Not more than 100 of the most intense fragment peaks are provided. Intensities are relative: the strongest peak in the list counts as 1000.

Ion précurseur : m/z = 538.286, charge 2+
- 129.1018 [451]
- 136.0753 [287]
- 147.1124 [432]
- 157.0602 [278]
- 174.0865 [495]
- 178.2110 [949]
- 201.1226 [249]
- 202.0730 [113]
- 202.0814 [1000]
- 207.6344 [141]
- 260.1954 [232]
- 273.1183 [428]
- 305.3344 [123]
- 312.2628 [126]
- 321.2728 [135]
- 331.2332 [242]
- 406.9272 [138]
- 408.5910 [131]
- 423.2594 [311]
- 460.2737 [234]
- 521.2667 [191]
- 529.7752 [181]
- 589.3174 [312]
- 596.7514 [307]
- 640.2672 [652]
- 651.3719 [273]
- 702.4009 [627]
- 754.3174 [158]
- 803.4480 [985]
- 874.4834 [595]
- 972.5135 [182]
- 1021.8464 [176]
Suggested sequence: NSATLEEAIK - 0.99
Elemental formula: C45H78N12O18
Calculated monoisotopic mass: 1074.5557 Da
Explained intensity: 56%
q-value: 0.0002
From protein: ESX-1 secretion system protein EccCb1 (eccCb1, A0QNJ2)
Protein positions: 432-441
Protein's organism: Mycolicibacterium smegmatis
Annotation: y1 +K (147.1124), y2 +I (260.1954), y3 +A (331.2332), y4 +E (460.2737), y5 +E (589.3174), y6 +L (702.4009), y7 +T (803.4480), y8 +A (874.4834), b2 +NS (202.0814), b3 +A (273.1183), y1-H2O (129.1018), a2 (174.0865), p-NH3^2+ (529.7752)

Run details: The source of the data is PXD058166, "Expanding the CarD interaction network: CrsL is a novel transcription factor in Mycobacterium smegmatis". The origin of the sample is Mycolicibacterium smegmatis. Sample conditions: material: cells; genotype: wild type (untagged); time: stationary phase (24 h); medium: Middlebrook 7H9 with 0.2% glycerol and 0.05% Tween 80; extract: anti-FLAG immunoprecipitation eluate. Protein cleavage by trypsin. Which instrument and fragmentation? Orbitrap Fusion Lumos and HCD.